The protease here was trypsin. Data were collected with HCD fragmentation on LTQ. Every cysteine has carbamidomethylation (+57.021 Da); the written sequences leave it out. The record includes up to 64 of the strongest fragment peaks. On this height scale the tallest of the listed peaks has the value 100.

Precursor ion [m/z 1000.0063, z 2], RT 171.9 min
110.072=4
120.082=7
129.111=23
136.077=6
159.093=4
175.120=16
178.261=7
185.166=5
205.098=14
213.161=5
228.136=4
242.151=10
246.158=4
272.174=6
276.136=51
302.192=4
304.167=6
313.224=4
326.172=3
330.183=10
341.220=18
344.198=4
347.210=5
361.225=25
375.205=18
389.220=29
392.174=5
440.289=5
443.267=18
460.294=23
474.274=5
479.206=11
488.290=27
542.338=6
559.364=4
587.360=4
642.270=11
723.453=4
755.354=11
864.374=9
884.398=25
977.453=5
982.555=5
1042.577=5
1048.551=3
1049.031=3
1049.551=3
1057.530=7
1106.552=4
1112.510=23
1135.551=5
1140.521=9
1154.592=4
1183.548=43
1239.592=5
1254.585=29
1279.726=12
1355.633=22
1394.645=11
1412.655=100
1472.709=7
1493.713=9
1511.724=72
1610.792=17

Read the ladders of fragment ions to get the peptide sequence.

With m/z 1000.0063 and charge 2+, the precursor has a neutral mass of 1997.998 Da.

y ladder from the C-terminus, baseline water + proton = 19.018:
y1 175.120: +156.102 = R
y3 392.174: +217.054 = a gap consistent with C(+57.02) + G
y4 479.206: +87.032 = S
y5 642.270: +163.064 = Y
y6 755.354: +113.084 = L/I
y7 884.398: +129.044 = E
y9 1112.510: +228.112 = a gap consistent with D + L/I, or E + V, or M + P
y10 1183.548: +71.038 = A
y11 1254.585: +71.037 = A
y12 1355.633: +101.048 = T
y13 1412.655: +57.022 = G
y14 1511.724: +99.069 = V
y15 1610.792: +99.068 = V
Whole peptide (MH+) minus the last y ion: 388.21 = a gap, left open

b-ion ladder, read starting at the N-terminus, from a single proton (1.007):
b2 205.098: +204.091 = a gap consistent with F + G
b3 276.136: +71.038 = A
b4 389.220: +113.084 = L/I
b5 488.290: +99.070 = V
b6 587.360: +99.070 = V

Sequence with mass gaps: {204.091}ALVVGTAA{228.112}ELYS{217.054}R. L stands for leucine or isoleucine, which have the same mass.

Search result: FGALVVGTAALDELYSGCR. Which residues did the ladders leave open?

204.091 Da is FG, whose residues add up to 204.090.
228.112 Da is LD, whose residues add up to 228.111.
217.054 Da is GC[Carbamidomethyl], whose residues add up to 217.052.
The peptide's calculated mass is 1997.988 Da.

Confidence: 0.99
Assignments: immonium F at 120.082; immonium Y at 136.077; y1 at 175.120; internal-LV-CO at 185.166; b2 at 205.098; internal-LV at 213.161; internal-GAL at 242.151; b3 at 276.136; internal-GALV at 341.220; a4 at 361.225; b4 at 389.220; y3 at 392.174; a5 at 460.294; y4 at 479.206; b5 at 488.290; a6 at 559.364; b6 at 587.360; y5 at 642.270; y6 at 755.354; y7 at 884.398; y9 at 1112.510; y10 at 1183.548; y11 at 1254.585; y12 at 1355.633; y13-H2O at 1394.645; y13 at 1412.655; y14-H2O at 1493.713; y14 at 1511.724; y15 at 1610.792